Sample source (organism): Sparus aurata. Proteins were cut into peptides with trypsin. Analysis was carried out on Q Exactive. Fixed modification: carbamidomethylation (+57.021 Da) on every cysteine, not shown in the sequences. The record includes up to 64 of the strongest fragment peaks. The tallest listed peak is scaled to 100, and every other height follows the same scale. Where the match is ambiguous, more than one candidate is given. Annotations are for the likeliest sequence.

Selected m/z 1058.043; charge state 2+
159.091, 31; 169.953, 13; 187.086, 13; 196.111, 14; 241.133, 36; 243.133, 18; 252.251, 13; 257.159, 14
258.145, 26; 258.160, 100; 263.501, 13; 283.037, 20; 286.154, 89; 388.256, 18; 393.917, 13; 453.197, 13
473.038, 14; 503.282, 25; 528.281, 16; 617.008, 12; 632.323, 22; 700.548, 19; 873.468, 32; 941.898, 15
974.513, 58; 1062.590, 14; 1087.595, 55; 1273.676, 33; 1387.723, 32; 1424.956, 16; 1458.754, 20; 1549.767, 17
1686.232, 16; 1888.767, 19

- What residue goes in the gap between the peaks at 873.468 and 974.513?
  The difference is 101.045, which corresponds to threonine (T), residue mass 101.048.

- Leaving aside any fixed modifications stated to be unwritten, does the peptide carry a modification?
  None to report.

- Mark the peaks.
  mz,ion
388.256,y3
503.282,y4
632.323,y5
873.468,y7
974.513,y8
1087.595,y9
1273.676,y10
1387.723,y11
1458.754,y12
286.154,b2
528.281,b4
257.159,y2-18
258.145,y2-17
258.160,a2
243.133,int(IE)
159.091,imm. W

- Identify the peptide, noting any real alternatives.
    WVIEEANWLTLQEDIQK - 0.99

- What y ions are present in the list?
  y3, y4, y5, y7, y8, y9, y10, y11 and y12.

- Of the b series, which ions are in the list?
  b2 and b4.

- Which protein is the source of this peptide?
  Glycine N-methyltransferase (GNMT, A0A671WPK4), residues 112 to 128.